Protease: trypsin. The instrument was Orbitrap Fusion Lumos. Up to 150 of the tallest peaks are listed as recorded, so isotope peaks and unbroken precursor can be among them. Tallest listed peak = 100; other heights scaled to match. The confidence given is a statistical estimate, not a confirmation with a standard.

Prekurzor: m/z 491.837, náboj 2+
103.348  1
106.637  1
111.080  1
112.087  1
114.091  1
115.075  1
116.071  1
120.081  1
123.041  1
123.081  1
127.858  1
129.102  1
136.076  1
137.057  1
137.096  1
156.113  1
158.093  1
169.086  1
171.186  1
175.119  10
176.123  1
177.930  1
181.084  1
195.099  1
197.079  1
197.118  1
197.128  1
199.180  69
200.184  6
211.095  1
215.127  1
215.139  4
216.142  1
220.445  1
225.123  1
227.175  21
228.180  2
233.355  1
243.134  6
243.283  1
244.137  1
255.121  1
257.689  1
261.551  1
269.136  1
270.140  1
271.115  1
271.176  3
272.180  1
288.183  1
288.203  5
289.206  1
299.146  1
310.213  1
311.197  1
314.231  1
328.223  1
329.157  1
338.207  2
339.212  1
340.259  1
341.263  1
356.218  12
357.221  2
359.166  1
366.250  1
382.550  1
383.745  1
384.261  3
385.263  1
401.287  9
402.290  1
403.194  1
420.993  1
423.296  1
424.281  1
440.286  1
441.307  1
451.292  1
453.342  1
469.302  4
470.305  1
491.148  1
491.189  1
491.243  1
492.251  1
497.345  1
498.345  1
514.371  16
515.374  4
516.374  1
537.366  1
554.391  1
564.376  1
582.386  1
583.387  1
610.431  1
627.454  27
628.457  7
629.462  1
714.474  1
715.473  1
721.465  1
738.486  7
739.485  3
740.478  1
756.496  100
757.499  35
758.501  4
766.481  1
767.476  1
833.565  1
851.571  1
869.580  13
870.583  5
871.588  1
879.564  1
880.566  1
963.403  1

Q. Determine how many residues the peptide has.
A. Residues: 8.

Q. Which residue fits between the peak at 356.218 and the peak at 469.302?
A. The step is 113.084; leucine or isoleucine (L/I) has residue mass 113.084 and matches it.

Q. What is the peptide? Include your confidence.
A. LIELLLIR
Confidence: 99%

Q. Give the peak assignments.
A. 112.087 -> R-NH3 immonium, 158.093 -> y1-NH3, 175.119 -> y1, 176.123 -> y1 isotope, 199.180 -> a2, 200.184 -> a2 isotope, 215.139 -> internal-IE-CO, 216.142 -> internal-IE-CO isotope, 225.123 -> internal-IE-H2O, 227.175 -> b2, 228.180 -> b2 isotope, 243.134 -> internal-IE, 244.137 -> internal-IE isotope, 257.689 -> y4++, 271.176 -> y2-NH3, 272.180 -> y2-NH3 isotope, 288.203 -> y2, 289.206 -> y2 isotope, 314.231 -> y5++, 328.223 -> a3, 338.207 -> b3-H2O, 339.212 -> b3-H2O isotope, 340.259 -> internal-LLL, 341.263 -> internal-LLL isotope, 356.218 -> b3, 357.221 -> b3 isotope, 384.261 -> y3-NH3, 385.263 -> y3-NH3 isotope, 401.287 -> y3, 402.290 -> y3 isotope, 441.307 -> a4, 451.292 -> b4-H2O, 453.342 -> internal-LLLI, 469.302 -> b4, 470.305 -> b4 isotope, 497.345 -> y4-NH3, 498.345 -> y4-NH3 isotope, 514.371 -> y4, 515.374 -> y4 isotope, 516.374 -> y4 2nd isotope, 554.391 -> a5, 564.376 -> b5-H2O, 582.386 -> b5, 583.387 -> b5 isotope, 610.431 -> y5-NH3, 627.454 -> y5, 628.457 -> y5 isotope, 629.462 -> y5 2nd isotope, 738.486 -> y6-H2O, 739.485 -> y6-H2O isotope, 756.496 -> y6, 757.499 -> y6 isotope, 758.501 -> y6 2nd isotope, 851.571 -> y7-H2O, 869.580 -> y7, 870.583 -> y7 isotope, 871.588 -> y7 2nd isotope

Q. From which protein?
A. Actin-related protein 2 (EHI_111050, C4M5I6), residues 186 to 193.